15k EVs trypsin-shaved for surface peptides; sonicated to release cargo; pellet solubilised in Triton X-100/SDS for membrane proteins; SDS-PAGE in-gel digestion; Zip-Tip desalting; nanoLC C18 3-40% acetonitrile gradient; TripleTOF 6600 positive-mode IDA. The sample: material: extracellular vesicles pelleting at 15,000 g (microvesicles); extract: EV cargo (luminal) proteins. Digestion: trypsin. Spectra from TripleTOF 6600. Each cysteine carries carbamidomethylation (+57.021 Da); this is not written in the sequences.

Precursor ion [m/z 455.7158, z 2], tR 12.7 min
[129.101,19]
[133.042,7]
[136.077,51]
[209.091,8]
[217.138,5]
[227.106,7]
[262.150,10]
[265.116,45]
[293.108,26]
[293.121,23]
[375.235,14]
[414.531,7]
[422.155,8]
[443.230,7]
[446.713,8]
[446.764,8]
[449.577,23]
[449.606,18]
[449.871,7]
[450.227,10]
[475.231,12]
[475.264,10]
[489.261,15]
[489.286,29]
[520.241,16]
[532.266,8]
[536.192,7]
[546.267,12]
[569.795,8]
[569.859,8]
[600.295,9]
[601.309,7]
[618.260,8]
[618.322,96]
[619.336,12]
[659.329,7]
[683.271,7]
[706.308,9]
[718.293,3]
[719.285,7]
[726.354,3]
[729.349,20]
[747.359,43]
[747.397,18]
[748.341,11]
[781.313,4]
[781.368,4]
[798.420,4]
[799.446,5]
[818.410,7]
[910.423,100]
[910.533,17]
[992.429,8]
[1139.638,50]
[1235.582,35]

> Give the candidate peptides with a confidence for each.
YEENISR
Match probability: 98%

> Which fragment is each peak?
910.42 p | 618.32 y5 | 136.08 Imm-Y | 265.12 a2 | 747.36 y6 | 489.29 y4 | 293.11 b2 | 729.35 y6-H2O | 375.24 y3 | 262.15 y2 | 422.16 b3 | 446.71 p-H2O^2 | 536.19 b4 | 719.29 b6-NH3 | 718.29 b6-H2O

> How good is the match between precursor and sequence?
The expected m/z is 455.7169, making the error -2.4 ppm.

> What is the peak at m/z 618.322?
The peak at m/z 618.322 belongs to y5, i.e. the last 5 residues (ENISR), charge 1+.

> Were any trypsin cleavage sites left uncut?
No, none.

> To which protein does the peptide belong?
FERM domain-containing protein (T265_01853, A0A074ZYC4), residues 1027 to 1033 (not unique: other genes encoding it, 1).